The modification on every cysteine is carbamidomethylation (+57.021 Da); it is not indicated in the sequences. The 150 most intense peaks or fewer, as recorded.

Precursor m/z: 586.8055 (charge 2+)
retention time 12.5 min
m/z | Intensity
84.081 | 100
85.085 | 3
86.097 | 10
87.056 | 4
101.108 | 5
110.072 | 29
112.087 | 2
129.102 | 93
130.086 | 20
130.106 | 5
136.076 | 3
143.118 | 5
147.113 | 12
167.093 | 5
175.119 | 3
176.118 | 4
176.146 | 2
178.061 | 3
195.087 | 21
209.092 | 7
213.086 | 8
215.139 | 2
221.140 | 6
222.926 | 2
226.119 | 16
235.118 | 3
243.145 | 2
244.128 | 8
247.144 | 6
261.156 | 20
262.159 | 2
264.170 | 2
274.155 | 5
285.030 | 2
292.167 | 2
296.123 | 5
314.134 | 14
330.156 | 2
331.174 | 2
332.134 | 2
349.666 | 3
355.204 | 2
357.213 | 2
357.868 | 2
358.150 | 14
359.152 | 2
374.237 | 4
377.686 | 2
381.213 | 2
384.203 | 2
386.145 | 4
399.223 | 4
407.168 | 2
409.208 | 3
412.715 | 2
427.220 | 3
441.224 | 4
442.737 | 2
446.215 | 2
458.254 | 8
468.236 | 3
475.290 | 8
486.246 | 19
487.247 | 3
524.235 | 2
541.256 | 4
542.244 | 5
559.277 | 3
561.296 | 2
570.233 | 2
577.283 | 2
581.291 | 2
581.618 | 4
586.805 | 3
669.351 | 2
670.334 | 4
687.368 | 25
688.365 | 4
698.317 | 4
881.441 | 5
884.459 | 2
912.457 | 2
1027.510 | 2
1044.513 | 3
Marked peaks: y1 at 147.113, y2 at 261.156, y3 at 374.237, y4 at 475.290, y6 at 687.368, y7^2 at 412.715, y8 at 881.441, y8^2 at 441.224, y9 at 1044.513, b2 at 292.167, b4 at 486.246, b6 at 698.317, b6^2 at 349.666, b8 at 912.457, y1-H2O at 129.102, y1-NH3 at 130.086, y2-H2O at 243.145, y2-NH3 at 244.128, y3-NH3 at 357.213, y4-NH3 at 458.254, y6-H2O at 669.351, y6-NH3 at 670.334, b2-H2O at 274.155, b3-H2O at 331.174, b4-H2O at 468.236, a1 at 101.108, a2 at 264.170, a8 at 884.459, prec^2 at 586.805, int(PDT-H2O) at 296.123, int(PDT) at 314.134, int(YGH) at 358.150, int(GHPD) at 407.168, int(PDTL) at 427.220, imm. K-NH3 at 84.081, imm. L/I at 86.097, imm. N at 87.056, imm. H at 110.072, imm. Y at 136.076, imm. K-NH3+i at 85.085, y1-H2O+i at 130.106, y2+i at 262.159, int(YGH)+i at 359.152, b4+i at 487.247
ID: KYGHPDTLNK
Confidence in the match: 0.99
Error: -1.8 ppm
Matched intensity: 75%
Bond coverage: 8 of 9
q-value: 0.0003
Source protein: Protein S100-A9 (S100a9, P50116)
Location: 26-35
Order not fixed by the main ion series: P5-D6

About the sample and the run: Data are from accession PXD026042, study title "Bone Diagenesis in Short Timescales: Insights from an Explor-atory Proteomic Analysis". The sample comes from Rattus rattus. Sample conditions: material: limb bone; extract: acid-insoluble guanidine hydrochloride extract. enzyme=trypsin. Spectrometer: Q Exactive HF.